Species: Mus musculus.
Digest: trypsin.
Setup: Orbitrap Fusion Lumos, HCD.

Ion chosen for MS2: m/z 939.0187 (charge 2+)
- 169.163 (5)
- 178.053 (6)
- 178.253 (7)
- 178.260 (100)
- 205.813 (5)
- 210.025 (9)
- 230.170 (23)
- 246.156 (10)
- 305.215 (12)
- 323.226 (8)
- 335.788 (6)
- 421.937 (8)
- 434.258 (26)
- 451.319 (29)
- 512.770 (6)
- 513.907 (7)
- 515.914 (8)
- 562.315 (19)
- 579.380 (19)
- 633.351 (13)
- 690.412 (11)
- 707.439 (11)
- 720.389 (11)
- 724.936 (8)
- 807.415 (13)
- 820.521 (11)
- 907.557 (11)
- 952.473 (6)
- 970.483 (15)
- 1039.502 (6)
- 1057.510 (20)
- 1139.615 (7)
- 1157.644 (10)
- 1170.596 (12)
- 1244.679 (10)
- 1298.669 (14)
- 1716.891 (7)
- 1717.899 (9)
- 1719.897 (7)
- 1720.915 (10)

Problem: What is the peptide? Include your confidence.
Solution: [TMTpro]-EQASSYSLQQK[TMTpro]
Reliability: secure

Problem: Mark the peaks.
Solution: 305.215 cleaved tag | 434.258 b(1) | 451.319 y(1) | 562.315 b(2) | 579.380 y(2) | 633.351 b(3) | 690.412 y(3)-NH3 | 707.439 y(3) | 720.389 b(4) | 807.415 b(5) | 820.521 y(4) | 907.557 y(5) | 952.473 b(6)-H2O | 970.483 b(6) | 1039.502 b(7)-H2O | 1057.510 b(7) | 1157.644 y(7) | 1170.596 b(8) | 1244.679 y(8) | 1298.669 b(9)

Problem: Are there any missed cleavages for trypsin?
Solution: Count: 0.

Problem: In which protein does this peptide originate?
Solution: Mitochondrial potassium channel (Ccdc51, Q3URS9), residues 247 to 257.

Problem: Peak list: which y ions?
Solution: y1, y2, y3, y4, y5, y7 and y8.